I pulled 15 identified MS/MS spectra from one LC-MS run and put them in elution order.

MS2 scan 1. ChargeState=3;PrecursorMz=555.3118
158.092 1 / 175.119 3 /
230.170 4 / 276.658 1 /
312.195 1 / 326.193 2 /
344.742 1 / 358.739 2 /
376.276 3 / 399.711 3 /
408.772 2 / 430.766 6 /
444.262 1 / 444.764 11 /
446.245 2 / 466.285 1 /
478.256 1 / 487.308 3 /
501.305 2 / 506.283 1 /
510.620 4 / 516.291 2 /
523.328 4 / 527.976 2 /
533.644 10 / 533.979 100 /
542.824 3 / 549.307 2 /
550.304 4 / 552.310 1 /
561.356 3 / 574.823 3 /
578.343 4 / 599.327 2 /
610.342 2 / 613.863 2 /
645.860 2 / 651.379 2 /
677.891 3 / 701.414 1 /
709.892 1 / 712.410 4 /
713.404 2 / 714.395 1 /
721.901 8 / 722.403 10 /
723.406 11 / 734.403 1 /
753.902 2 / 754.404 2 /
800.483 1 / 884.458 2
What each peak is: {"158.092": "y1-NH3", "175.119": "y1", "230.170": "cleaved tag", "358.739": "b2^2", "444.764": "b4^2", "501.305": "b5^2", "516.291": "y5", "533.979": "precursor-CH4SO^3", "549.307": "precursor-H2O^3", "574.823": "b6^2", "599.327": "y6-CH4SO", "610.342": "b7^2", "645.860": "b8^2", "709.892": "b9^2", "712.410": "y7-CH4SO", "884.458": "y9-CH4SO"}
Matches:
1) [TMT6plex]-K[TMT6plex]EGDLM[Oxidation]AAQAR (90%)
Backbone bonds with an ion: 8 of 10
Protein's organism: Felis catus

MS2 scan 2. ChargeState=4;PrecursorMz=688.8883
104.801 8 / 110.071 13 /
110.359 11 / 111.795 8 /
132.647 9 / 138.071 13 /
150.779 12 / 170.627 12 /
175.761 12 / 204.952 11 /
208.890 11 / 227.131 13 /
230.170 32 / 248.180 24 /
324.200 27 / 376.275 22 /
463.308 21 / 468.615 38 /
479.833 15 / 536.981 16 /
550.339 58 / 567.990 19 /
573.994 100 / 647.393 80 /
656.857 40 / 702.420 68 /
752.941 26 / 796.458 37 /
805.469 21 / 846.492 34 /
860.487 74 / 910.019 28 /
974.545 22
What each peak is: {"230.170": "cleaved tag", "324.200": "y4^2", "376.275": "y1", "463.308": "y2", "468.615": "b6^3", "550.339": "y3", "573.994": "b9^3", "647.393": "y4", "702.420": "b6^2", "752.941": "b7^2", "796.458": "b8^2", "805.469": "y6", "860.487": "b9^2", "910.019": "b10^2", "974.545": "b11^2"}
Matches:
1) [TMT6plex]-K[TMT6plex]K[TMT6plex]PC[Carbamidomethyl]SDTSQVEGTPSSK[TMT6plex] (99%)
Backbone bonds with an ion: 10 of 16
Protein's organism: Felis catus

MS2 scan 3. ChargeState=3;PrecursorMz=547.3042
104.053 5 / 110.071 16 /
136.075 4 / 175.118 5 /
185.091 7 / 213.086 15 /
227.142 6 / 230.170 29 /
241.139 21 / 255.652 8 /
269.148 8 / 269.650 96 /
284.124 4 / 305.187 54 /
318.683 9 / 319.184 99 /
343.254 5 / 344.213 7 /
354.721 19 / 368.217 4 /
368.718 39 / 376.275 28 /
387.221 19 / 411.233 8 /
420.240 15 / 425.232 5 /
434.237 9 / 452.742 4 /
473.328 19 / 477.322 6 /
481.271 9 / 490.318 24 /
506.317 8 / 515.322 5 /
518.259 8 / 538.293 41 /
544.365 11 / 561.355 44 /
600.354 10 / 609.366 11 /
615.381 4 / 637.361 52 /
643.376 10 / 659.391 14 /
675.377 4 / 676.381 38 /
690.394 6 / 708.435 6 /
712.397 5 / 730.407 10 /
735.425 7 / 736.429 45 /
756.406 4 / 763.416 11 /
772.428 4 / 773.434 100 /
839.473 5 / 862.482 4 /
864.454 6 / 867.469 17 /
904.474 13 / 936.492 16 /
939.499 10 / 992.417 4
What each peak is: {"104.053": "M immonium", "110.071": "H immonium", "185.091": "int. PD-CO", "213.086": "int. PD", "230.170": "cleaved tag", "241.139": "b2^2", "269.650": "b3^2", "284.124": "int. PDA", "319.184": "b4^2", "344.213": "b1", "368.718": "b5^2", "376.275": "y1", "387.221": "y5^2", "425.232": "b6-H2O^2", "434.237": "b6^2", "452.742": "y6^2", "481.271": "b2", "490.318": "y2", "538.293": "b3", "561.355": "y3", "609.366": "a4", "637.361": "b4", "676.381": "y4", "708.435": "a5", "736.429": "b5", "756.406": "y5-NH3", "773.434": "y5", "839.473": "a6", "867.469": "b6", "904.474": "y6"}
Matches:
1) [TMT6plex]-NHGVVMPDANK[TMT6plex] (99%)
Backbone bonds with an ion: 10 of 10
Protein's organism: Felis catus

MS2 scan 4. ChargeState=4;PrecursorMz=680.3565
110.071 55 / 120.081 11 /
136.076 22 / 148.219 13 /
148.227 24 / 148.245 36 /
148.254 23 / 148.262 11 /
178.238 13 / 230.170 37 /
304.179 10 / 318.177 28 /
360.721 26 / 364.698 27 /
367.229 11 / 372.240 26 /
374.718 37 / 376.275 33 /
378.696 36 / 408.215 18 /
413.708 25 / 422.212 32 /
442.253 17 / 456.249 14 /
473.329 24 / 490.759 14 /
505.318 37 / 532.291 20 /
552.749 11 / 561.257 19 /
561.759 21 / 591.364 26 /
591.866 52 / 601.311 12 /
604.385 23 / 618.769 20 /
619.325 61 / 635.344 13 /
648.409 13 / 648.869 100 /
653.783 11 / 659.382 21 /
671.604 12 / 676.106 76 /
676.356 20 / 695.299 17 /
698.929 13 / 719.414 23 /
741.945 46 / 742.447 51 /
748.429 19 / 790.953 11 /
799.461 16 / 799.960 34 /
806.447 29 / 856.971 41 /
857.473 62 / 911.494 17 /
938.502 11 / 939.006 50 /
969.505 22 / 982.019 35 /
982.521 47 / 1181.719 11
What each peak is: {"110.071": "H immonium", "136.076": "Y immonium", "230.170": "cleaved tag", "372.240": "y4^2", "376.275": "y1", "378.696": "b5^2", "422.212": "b6^2", "473.329": "y2", "532.291": "b3", "561.257": "b8^2", "561.759": "b8^2 M+1", "591.364": "y8^2", "601.311": "b4-H2O", "618.769": "b9^2", "619.325": "b4", "676.106": "precursor-NH3^4", "676.356": "precursor-NH3^4 M+1", "741.945": "y11^2", "742.447": "y11^2 M+1", "790.953": "y12-NH3^2", "799.461": "y12^2", "856.971": "y13^2", "857.473": "y13^2 M+1", "938.502": "y14^2", "982.019": "y15^2", "982.521": "y15^2 M+1", "1181.719": "y8"}
Matches:
1) [TMT6plex]-SQSSHSYDDSTLPLIDRNPK[TMT6plex] (99%)
Backbone bonds with an ion: 11 of 19
Protein's organism: Felis catus

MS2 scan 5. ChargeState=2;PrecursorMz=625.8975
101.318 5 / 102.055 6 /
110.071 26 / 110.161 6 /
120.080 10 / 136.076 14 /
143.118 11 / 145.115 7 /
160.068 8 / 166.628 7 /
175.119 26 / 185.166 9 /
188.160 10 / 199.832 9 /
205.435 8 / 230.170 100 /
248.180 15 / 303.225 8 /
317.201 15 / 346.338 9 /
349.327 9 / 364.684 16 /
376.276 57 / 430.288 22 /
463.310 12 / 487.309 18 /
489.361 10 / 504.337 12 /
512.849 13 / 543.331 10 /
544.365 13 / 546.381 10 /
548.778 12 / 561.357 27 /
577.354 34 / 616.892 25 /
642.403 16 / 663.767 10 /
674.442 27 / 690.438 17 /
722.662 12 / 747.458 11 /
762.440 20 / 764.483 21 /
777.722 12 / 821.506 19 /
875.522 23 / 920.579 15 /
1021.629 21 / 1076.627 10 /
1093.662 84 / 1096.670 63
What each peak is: {"120.080": "F immonium", "230.170": "cleaved tag", "317.201": "b1", "376.276": "y1", "430.288": "b2", "487.309": "y2-NH3", "504.337": "y2", "561.357": "y3", "577.354": "b3", "616.892": "precursor-H2O^2", "674.442": "y4", "690.438": "b4", "747.458": "b5", "821.506": "y5", "875.522": "b6"}
Matches:
1) [TMT6plex]-SLFLGQK[TMT6plex] (99%)
Backbone bonds with an ion: 6 of 6
Protein's organism: Felis catus

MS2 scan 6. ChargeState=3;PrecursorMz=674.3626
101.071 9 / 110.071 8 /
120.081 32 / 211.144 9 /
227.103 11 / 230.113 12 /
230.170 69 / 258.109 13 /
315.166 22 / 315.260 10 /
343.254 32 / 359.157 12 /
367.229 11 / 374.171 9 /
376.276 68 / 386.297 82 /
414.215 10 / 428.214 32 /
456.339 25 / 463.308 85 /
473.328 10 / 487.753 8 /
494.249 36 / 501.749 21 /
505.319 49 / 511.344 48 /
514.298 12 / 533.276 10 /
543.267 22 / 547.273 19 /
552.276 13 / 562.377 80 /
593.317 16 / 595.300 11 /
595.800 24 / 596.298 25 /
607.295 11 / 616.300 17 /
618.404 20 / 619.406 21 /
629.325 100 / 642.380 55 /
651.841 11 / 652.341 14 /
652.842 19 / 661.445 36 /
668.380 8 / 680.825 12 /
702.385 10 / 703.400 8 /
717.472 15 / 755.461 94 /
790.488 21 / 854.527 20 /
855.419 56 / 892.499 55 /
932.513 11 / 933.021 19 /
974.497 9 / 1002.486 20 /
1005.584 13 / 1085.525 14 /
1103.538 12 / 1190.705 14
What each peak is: {"101.071": "Q immonium", "110.071": "H immonium", "120.081": "F immonium", "227.103": "int. PE", "230.113": "int. TQ", "230.170": "cleaved tag", "258.109": "int. QE", "315.166": "b3^2", "359.157": "int. TQE", "367.229": "b1", "374.171": "int. PEF", "376.276": "y1", "428.214": "b5^2", "463.308": "y2", "501.749": "b6^2", "514.298": "b2", "543.267": "b7-H2O^2", "552.276": "b7^2", "562.377": "y3", "607.295": "b8-H2O^2", "616.300": "b8^2", "629.325": "b3", "661.445": "y4", "680.825": "b9^2", "790.488": "y5", "855.419": "b5", "974.497": "a6", "1002.486": "b6", "1085.525": "b7-H2O", "1103.538": "b7"}
Matches:
1) [TMT6plex]-HFDPEFTQEVVSK[TMT6plex] (99%)
Backbone bonds with an ion: 11 of 12
Protein's organism: Felis catus

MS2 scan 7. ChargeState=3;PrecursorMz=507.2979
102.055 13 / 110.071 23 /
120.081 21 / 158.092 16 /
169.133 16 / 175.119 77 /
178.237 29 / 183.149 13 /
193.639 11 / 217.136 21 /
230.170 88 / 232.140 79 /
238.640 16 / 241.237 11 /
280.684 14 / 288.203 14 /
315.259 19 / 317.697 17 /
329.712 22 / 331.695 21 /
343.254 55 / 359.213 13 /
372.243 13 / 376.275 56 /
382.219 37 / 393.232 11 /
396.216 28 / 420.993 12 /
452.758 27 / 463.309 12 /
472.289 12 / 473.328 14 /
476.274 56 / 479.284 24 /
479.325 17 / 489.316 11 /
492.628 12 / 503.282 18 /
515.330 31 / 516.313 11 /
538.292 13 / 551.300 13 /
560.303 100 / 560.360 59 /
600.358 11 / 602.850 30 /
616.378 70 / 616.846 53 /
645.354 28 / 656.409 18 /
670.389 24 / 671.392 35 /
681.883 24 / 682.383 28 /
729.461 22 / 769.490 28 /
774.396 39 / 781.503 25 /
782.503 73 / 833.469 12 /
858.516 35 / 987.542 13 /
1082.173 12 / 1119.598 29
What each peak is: {"102.055": "E immonium", "120.081": "F immonium", "158.092": "y1-NH3", "175.119": "y1", "193.639": "b1^2", "230.170": "cleaved tag", "288.203": "y2", "331.695": "b3^2", "396.216": "b4^2", "452.758": "b5^2", "503.282": "b6^2", "515.330": "y4", "516.313": "b2-NH3", "551.300": "b7-H2O^2", "560.303": "b7^2", "616.378": "y5", "616.846": "b8^2", "645.354": "b3-NH3", "729.461": "y6", "774.396": "b4-NH3", "987.542": "y8", "1119.598": "b7"}
Matches:
1) [TMT6plex]-RFEELTNLIR (99%)
Backbone bonds with an ion: 9 of 9
Protein's organism: Felis catus

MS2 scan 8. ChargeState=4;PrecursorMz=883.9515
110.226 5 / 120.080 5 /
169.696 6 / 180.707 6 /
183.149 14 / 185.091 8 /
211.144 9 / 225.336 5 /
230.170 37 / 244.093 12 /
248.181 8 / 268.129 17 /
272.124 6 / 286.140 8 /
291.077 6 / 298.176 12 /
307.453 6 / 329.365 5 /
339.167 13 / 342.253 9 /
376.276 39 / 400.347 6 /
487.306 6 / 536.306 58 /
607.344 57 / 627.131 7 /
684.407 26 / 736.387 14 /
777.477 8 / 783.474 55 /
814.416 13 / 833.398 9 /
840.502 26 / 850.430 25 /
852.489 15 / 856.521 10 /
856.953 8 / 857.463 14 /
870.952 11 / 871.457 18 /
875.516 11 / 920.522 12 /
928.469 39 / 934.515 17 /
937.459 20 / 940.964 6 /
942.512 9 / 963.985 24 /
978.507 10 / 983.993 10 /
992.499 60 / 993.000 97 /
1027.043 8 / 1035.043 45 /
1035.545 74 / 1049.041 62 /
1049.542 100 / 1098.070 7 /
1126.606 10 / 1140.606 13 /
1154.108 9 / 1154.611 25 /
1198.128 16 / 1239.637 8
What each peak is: {"185.091": "b2", "230.170": "cleaved tag", "244.093": "int. DAG", "268.129": "b3-H2O", "286.140": "b3", "298.176": "int. PLS", "339.167": "b4-H2O", "376.276": "y1", "536.306": "y2", "607.344": "y3", "736.387": "y4", "833.398": "y5-NH3", "850.430": "y5", "870.952": "b13^2", "871.457": "b13^2 M+1", "928.469": "b14^2", "937.459": "y6", "963.985": "b15^2", "983.993": "b16-NH3^2", "992.499": "b16^2", "993.000": "b16^2 M+1", "1049.041": "b17^2", "1049.542": "b17^2 M+1", "1154.108": "b19^2", "1239.637": "b21-NH3^2"}
Matches:
1) [Acetyl]-AATAPLRDC[Carbamidomethyl]QAWK[TMT6plex]DAGLPLSTTSNEAC[Carbamidomethyl]K[TMT6plex] (99%)
Backbone bonds with an ion: 14 of 27
Protein's organism: Felis catus

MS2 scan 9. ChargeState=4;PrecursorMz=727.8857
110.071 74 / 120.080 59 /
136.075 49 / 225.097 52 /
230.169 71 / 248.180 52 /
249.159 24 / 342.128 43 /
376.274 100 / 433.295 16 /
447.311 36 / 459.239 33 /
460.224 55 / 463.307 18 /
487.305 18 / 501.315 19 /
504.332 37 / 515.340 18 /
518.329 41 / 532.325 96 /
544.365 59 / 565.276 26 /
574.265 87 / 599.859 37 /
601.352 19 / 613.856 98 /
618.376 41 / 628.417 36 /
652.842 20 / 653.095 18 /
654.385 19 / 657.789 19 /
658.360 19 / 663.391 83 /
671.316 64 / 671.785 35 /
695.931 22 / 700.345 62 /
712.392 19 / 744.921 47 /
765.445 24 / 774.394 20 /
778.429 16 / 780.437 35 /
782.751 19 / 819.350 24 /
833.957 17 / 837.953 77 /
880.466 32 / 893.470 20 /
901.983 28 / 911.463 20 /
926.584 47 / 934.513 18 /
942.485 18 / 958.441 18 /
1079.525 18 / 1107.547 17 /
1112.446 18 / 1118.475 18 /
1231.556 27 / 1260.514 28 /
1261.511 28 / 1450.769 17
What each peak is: {"110.071": "H immonium", "120.080": "F immonium", "136.075": "Y immonium", "230.169": "cleaved tag", "342.128": "int. PED", "376.274": "y1", "487.305": "y2-NH3", "504.332": "y2", "515.340": "b3", "532.325": "b9^2", "601.352": "y3-NH3", "613.856": "b10^2", "618.376": "y3", "628.417": "b4", "654.385": "b11-H2O^2", "663.391": "b11^2", "744.921": "b12^2", "765.445": "y4", "780.437": "b13^2", "837.953": "b14^2", "880.466": "y5", "893.470": "b15-NH3^2", "901.983": "b15^2", "926.584": "b8"}
Matches:
1) [TMT6plex]-TIAILGAGHYVYADQPEDFNQK[TMT6plex] (99%)
Backbone bonds with an ion: 15 of 21
Protein's organism: Felis catus

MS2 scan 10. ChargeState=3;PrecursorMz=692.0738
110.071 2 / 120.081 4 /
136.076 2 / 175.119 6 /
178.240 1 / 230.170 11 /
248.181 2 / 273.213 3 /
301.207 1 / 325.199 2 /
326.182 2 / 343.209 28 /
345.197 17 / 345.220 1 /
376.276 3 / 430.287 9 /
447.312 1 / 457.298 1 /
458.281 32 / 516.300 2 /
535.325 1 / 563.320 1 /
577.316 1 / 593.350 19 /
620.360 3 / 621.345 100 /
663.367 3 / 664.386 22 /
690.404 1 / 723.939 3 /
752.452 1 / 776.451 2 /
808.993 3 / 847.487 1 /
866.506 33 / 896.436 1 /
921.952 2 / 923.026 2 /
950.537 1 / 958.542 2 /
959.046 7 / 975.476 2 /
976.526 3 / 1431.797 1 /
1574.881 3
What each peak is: {"120.081": "F immonium", "175.119": "y1", "230.170": "cleaved tag", "273.213": "a1", "301.207": "b1", "325.199": "y3-H2O", "326.182": "y3-NH3", "343.209": "y3", "516.300": "b3", "663.367": "b4", "723.939": "b9^2", "752.452": "b10^2", "776.451": "b5", "808.993": "b11^2", "847.487": "b6", "866.506": "b12^2", "976.526": "b7"}
Matches:
1) [TMT6plex]-ANTFIAELK[TMT6plex]GLDPAR (99%)
Backbone bonds with an ion: 11 of 14
Protein's organism: Felis catus

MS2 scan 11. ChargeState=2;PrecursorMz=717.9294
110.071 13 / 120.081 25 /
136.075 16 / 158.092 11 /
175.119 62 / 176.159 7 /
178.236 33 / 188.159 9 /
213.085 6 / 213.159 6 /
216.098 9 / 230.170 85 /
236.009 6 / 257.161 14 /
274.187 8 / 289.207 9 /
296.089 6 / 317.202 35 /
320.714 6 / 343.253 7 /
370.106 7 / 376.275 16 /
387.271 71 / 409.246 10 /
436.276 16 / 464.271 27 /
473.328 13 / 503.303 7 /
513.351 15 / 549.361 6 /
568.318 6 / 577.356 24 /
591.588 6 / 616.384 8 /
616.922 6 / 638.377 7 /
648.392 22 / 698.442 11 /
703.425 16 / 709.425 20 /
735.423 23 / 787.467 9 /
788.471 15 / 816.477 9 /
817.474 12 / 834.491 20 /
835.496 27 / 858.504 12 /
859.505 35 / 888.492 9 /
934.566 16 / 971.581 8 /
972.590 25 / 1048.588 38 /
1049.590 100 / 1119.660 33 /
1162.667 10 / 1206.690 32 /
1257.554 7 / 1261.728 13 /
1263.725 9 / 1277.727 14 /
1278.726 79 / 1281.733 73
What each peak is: {"120.081": "F immonium", "158.092": "y1-NH3", "175.119": "y1", "230.170": "cleaved tag", "257.161": "y2-NH3", "274.187": "y2", "289.207": "a1", "317.202": "b1", "387.271": "y3", "436.276": "a2", "464.271": "b2", "549.361": "a3", "577.356": "b3", "648.392": "b4", "735.423": "b5", "787.467": "y7", "816.477": "b6-H2O", "834.491": "b6", "858.504": "y8", "971.581": "y9", "1048.588": "b8"}
Matches:
1) [TMT6plex]-SFLASVVDIVR (99%)
Backbone bonds with an ion: 9 of 10
Protein's organism: Felis catus

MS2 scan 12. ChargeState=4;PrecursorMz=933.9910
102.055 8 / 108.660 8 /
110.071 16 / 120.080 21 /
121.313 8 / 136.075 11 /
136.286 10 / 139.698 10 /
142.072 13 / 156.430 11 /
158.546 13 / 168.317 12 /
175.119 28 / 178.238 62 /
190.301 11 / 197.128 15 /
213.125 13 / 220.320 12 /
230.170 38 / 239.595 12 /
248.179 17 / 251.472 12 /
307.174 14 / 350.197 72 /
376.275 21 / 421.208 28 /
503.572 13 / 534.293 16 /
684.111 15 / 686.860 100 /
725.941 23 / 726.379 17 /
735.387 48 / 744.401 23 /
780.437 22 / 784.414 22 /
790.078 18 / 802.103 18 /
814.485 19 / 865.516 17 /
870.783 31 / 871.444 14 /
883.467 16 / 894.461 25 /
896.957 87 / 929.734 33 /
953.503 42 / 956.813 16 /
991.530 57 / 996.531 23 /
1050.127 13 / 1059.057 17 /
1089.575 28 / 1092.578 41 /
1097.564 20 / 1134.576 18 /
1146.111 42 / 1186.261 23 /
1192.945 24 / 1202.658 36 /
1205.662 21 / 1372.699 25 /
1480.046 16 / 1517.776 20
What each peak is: {"102.055": "E immonium", "136.075": "Y immonium", "175.119": "y1", "230.170": "cleaved tag", "350.197": "y6^2", "790.078": "y20^3", "802.103": "b15^3", "865.516": "b3", "870.783": "y22^3", "871.444": "y15^2", "929.734": "precursor-NH3^4", "956.813": "y24^3", "996.531": "b12^2", "1089.575": "b13^2", "1146.111": "b14^2", "1202.658": "b15^2", "1517.776": "b21^2"}
Matches:
1) [TMT6plex]-K[TMT6plex]YDEELEERLVEWIIVQC[Carbamidomethyl]GADVGRPDR (90%)
Backbone bonds with an ion: 9 of 26
Protein's organism: Felis catus

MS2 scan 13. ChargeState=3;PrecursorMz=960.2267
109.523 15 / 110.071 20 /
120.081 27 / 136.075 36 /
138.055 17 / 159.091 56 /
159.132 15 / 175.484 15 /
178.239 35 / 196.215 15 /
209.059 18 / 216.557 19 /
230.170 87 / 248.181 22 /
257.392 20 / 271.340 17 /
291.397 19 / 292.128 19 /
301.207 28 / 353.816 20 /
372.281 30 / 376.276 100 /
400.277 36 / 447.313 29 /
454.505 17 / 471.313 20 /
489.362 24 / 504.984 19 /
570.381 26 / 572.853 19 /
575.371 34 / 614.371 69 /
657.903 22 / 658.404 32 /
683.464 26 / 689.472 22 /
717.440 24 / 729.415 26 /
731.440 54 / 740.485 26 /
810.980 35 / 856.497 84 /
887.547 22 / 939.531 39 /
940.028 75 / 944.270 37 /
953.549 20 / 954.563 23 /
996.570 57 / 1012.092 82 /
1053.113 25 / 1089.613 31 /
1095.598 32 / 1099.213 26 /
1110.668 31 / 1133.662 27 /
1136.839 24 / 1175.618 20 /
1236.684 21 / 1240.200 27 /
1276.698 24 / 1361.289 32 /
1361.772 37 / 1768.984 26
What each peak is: {"159.091": "W immonium", "230.170": "cleaved tag", "301.207": "b1", "372.281": "a2", "376.276": "y1", "400.277": "b2", "489.362": "y2", "614.371": "b4", "689.472": "y4", "856.497": "b6", "953.549": "b7", "1012.092": "y15^2", "1095.598": "b17^2", "1236.684": "b9", "1240.200": "y19^2"}
Matches:
1) [TMT6plex]-AVVDLEPPWILVLREDDVTLK[TMT6plex] (90%)
Backbone bonds with an ion: 9 of 20
Protein's organism: Felis catus

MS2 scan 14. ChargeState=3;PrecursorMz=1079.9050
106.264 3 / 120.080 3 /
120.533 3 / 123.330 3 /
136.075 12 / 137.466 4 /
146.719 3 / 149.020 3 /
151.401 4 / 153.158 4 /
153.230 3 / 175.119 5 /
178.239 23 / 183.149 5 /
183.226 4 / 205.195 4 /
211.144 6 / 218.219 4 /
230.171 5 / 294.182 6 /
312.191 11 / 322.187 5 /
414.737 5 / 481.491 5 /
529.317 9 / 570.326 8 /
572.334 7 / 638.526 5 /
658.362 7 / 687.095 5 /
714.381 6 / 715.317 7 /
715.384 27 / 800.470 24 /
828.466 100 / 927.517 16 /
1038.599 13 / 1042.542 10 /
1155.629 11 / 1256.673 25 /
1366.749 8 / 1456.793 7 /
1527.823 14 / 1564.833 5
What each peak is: {"120.080": "F immonium", "136.075": "Y immonium", "175.119": "y1", "183.149": "int. IP-CO", "211.144": "int. IP", "230.171": "cleaved tag", "294.182": "int. PIT-H2O", "312.191": "int. PIT", "322.187": "y2", "529.317": "b3", "572.334": "y4", "658.362": "b4", "715.384": "b5", "800.470": "a6", "828.466": "b6", "927.517": "y7", "1038.599": "b8", "1042.542": "y8", "1155.629": "y9", "1256.673": "y10", "1366.749": "b12-H2O", "1456.793": "y12", "1527.823": "y13"}
Matches:
1) [TMT6plex]-ALDEGIPITSASYYATVTLDQVQHIFR (99%)
Backbone bonds with an ion: 14 of 26
Protein's organism: Felis catus

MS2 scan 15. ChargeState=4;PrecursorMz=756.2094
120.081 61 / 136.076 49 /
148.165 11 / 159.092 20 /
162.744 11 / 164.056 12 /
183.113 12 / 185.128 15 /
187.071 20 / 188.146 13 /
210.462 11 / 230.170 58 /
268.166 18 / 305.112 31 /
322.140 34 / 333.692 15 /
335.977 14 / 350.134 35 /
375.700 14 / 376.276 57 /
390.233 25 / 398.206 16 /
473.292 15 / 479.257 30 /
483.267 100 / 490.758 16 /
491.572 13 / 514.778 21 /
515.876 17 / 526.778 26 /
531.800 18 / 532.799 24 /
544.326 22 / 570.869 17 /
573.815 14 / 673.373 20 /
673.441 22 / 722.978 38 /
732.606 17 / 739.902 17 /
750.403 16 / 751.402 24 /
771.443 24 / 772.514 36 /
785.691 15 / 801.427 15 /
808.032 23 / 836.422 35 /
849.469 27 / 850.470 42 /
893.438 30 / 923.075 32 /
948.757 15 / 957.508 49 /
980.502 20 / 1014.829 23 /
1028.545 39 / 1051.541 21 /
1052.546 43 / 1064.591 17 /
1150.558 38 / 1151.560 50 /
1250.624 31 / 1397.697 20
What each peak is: {"230.170": "cleaved tag", "333.692": "b4^2", "376.276": "y1", "390.233": "b5^2", "483.267": "b7^2", "515.876": "y5^2", "532.799": "b8^2", "673.441": "y8^2", "722.978": "y9^2", "739.902": "b12^2", "772.514": "y10^2", "808.032": "y11^2", "923.075": "y13^2", "1064.591": "b8"}
Matches:
1) [TMT6plex]-VHAELADVLTEAVVDSILAIK[TMT6plex]K[TMT6plex] (99%)
Backbone bonds with an ion: 11 of 21
Protein's organism: Felis catus

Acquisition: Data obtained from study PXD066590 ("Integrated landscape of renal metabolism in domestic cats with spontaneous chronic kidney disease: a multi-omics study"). Sample organism: Felis catus. Sample details: material: kidney medulla. Proteins were subjected to digestion with trypsin. Measurements were performed with Orbitrap Fusion Lumos as the instrument.